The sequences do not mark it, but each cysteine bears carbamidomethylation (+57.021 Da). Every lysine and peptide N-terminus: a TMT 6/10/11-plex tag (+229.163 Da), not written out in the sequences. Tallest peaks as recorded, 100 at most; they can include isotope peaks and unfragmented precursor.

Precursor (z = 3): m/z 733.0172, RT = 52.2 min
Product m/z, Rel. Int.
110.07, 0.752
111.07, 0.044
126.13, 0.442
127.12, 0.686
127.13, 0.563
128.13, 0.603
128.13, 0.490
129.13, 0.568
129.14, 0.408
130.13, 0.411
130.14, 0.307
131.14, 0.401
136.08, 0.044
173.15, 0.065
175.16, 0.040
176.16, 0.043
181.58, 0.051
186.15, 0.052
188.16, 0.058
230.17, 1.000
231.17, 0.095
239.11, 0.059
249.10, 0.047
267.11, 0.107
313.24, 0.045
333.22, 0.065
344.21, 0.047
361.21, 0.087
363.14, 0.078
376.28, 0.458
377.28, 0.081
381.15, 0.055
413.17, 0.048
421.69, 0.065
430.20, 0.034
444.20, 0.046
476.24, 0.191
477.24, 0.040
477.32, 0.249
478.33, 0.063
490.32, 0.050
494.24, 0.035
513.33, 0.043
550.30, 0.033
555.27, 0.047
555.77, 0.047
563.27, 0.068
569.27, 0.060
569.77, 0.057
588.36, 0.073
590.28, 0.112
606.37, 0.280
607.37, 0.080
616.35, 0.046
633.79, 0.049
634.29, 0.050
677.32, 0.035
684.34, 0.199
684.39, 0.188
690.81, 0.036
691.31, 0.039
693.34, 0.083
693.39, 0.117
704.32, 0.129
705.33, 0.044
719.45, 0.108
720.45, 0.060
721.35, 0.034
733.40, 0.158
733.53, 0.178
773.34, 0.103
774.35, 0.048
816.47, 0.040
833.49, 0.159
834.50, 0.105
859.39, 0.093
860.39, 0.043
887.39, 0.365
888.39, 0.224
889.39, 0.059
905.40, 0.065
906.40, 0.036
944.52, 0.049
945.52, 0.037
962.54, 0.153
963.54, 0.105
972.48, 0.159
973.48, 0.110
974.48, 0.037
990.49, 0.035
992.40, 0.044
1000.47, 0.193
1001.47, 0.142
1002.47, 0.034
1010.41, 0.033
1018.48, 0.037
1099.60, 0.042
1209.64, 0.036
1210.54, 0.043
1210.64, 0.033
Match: MDNNS(+79.97)NIHENIETK, 99%
Mods: phosphorylation on S5; Elemental formula: C82[13C]8H148N23[15N]2O34PS; Calculated monoisotopic mass: 2196.0288 Da; Bond coverage: 11 of 13; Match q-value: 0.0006
Peak annotations:
imm H 110.07
imm H+i 111.07
tag reporter 126.13
tag reporter 127.12
tag reporter 127.13
tag reporter 128.13
tag reporter 128.13
tag reporter 129.13
tag reporter 129.14
tag reporter 130.13
tag reporter 130.14
tag reporter 131.14
tag ion 230.17
tag ion+i 231.17
internal HE-28 239.11
internal HE-18 249.10
internal HE 267.11
a1 333.22
b1 361.21
internal HEN-18 363.14
y1 376.28
y1+i 377.28
internal HEN 381.15
b2 476.24
b2+i 477.24
y2 477.32
y2+i 478.33
internal NIHE 494.24
y7^2 550.30
b8-98^2 569.27
b8-98^2+i 569.77
y3-18 588.36
b3 590.28
y3 606.37
y3+i 607.37
b9-98^2 633.79
b9-98^2+i 634.29
b10-98^2 690.81
b10-98^2+i 691.31
b4 704.32
b4+i 705.33
y4 719.45
y4+i 720.45
b5-98 773.34
b5-98+i 774.35
y5-17 816.47
y5 833.49
y5+i 834.50
b6-98 887.39
b6-98+i 888.39
b6-98+2i 889.39
y6-18 944.52
y6-18+i 945.52
y6 962.54
y6+i 963.54
b7-98 1000.47
b7-98+i 1001.47
b7-98+2i 1002.47
y7 1099.60

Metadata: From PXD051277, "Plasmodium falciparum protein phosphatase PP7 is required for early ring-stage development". Taxon: Plasmodium falciparum 3D7. Sample details: strain: 3D7 DiCre PP7-HA:loxP; material: schizonts (saponin-lysed parasite pellet); medium: RPMI 1640 with Albumax II in human erythrocytes; extract: SMOAC phosphopeptide enrichment, basic reversed-phase fractionation; tmt channels: vehicle (DMSO) vs rapamycin-induced PP7 disruption, 5 each; fraction: fraction 4. The peptides come from proteins digested with trypsin. Acquisition: HCD on Orbitrap Eclipse.